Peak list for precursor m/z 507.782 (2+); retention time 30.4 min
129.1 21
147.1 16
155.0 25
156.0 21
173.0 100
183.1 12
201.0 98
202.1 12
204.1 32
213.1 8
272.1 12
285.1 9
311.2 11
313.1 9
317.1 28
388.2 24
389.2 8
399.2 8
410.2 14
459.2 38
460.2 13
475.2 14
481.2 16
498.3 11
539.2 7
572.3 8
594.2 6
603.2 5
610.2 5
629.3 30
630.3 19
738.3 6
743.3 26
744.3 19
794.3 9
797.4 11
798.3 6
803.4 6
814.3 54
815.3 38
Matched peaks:
147.1 y1 +K
204.1 y2 +G
317.1 y3 +L
388.2 y4 +A
459.2 y5 +A
572.3 y6 +L
629.3 y7 +G
743.3 y8 +N
814.3 y9 +A
201.0 b2 +AE
272.1 b3 +A
797.4 y9-NH3
183.1 b2-H2O
539.2 b6-NH3
610.2 b7-NH3
794.3 b9-NH3
173.0 a2
389.2 y4 13C
460.2 y5 13C
798.3 y9-NH3 13C
Potential peptides:
1. AEANGLAALGK: 0.99
Modified residues: none
Elemental formula: C43H75N13O15
Theoretical neutral mass: 1013.5506 Da
Cleavages seen: 9 of 10
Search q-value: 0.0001

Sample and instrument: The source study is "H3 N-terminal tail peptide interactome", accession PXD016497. The sample under study is from Xenopus laevis. Experimental condition: material: egg extract; extract: biotinylated H3.3 N-terminal tail peptide pull-down, streptavidin beads. The enzyme used for digestion was trypsin. Acquisition details: instrument Orbitrap Fusion, fragmentation HCD. Fragment masses are of low resolution, good to about 0.5 m/z.